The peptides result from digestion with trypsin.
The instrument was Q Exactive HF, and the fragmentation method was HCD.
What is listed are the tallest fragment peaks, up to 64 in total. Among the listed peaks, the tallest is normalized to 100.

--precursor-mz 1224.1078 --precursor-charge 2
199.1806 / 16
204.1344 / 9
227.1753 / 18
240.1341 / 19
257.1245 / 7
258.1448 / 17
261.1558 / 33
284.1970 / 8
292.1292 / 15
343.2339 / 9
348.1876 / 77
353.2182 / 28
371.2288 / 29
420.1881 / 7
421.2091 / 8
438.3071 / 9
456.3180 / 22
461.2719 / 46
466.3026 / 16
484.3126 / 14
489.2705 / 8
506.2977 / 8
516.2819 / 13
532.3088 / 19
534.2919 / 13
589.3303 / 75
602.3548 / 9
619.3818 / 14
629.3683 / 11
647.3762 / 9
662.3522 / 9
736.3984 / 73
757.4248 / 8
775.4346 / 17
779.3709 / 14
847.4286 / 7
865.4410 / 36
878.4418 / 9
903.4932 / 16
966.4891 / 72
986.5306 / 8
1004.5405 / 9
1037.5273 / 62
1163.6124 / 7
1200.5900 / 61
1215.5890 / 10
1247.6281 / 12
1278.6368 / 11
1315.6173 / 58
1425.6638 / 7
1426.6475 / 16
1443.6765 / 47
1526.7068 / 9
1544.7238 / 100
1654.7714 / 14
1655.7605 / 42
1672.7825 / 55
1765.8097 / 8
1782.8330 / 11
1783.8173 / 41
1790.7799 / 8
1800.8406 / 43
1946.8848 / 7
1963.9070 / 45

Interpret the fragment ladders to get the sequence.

The precursor m/z of 1224.1078 at charge 2+ translates to a neutral mass of 2446.201 Da.

y ladder (C-terminus first), start = water + proton (19.018):
y2 204.1344: +185.1166 = a gap that fits G + K (order open)
y3 261.1558: +57.0214 = G
y4 348.1876: +87.0318 = S
y5 461.2719: +113.0843 = L/I
y6 532.3088: +71.0369 = A
y7 589.3303: +57.0215 = G
y8 736.3984: +147.0681 = F
y9 865.4410: +129.0426 = E
y10 966.4891: +101.0481 = T
y11 1037.5273: +71.0382 = A
y12 1200.5900: +163.0627 = Y
y13 1315.6173: +115.0273 = D
y14 1443.6765: +128.0592 = Q
y15 1544.7238: +101.0473 = T
y16 1672.7825: +128.0587 = Q
y17 1800.8406: +128.0581 = Q
y18 1963.9070: +163.0664 = Y
From the final y ion to the whole peptide (MH+): 483.30 = a gap of unknown composition

Here is the b series, read from the N-terminus and starting from a proton (1.007):
b2 227.1753: +226.1680 = perhaps L/I + L/I
b3 284.1970: +57.0217 = G
b4 371.2288: +87.0318 = S
b5 484.3126: +113.0838 = L/I
b6 647.3762: +163.0636 = Y
b7 775.4346: +128.0584 = Q
b8 903.4932: +128.0586 = Q
b9 1004.5405: +101.0473 = T
b11 1247.6281: +243.0876 = a gap that fits D + Q, or E + N, or G + W (order open)

What the steps support is {226.1680}GSLYQQTQDYATEFGALSG{185.1166}; they leave the rest open. Each L may be isoleucine.

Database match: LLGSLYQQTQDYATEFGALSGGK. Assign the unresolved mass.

226.1680 = LL (calculated 226.168)
185.1166 = GK (calculated 185.116)
The whole peptide comes to 2446.202 Da, against 2446.201 measured.

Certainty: secure, 99%
Explained peaks:
a2 199.1806
y2 204.1344
b2 227.1753
LGS-H2O internal 240.1341
QQ internal 257.1245
LGS internal 258.1448
y3 261.1558
b3 284.1970
YQ internal 292.1292
a4 343.2339
y4 348.1876
b4-H2O 353.2182
b4 371.2288
YQQ internal 420.1881
GSLY internal 421.2091
a5 456.3180
y5 461.2719
b5-H2O 466.3026
b5 484.3126
y6 532.3088
y7 589.3303
a6 619.3818
b6-H2O 629.3683
b6 647.3762
y8 736.3984
b7-H2O 757.4248
b7 775.4346
y9-H2O 847.4286
y9 865.4410
b8 903.4932
y10 966.4891
b9-H2O 986.5306
b9 1004.5405
y11 1037.5273
y12 1200.5900
parent-NH3++ 1215.5890
b11 1247.6281
y13 1315.6173
y14-H2O 1425.6638
y14-NH3 1426.6475
y14 1443.6765
y15-H2O 1526.7068
y15 1544.7238
y16-H2O 1654.7714
y16-NH3 1655.7605
y16 1672.7825
y17-H2O 1782.8330
y17-NH3 1783.8173
y17 1800.8406
y18-NH3 1946.8848
y18 1963.9070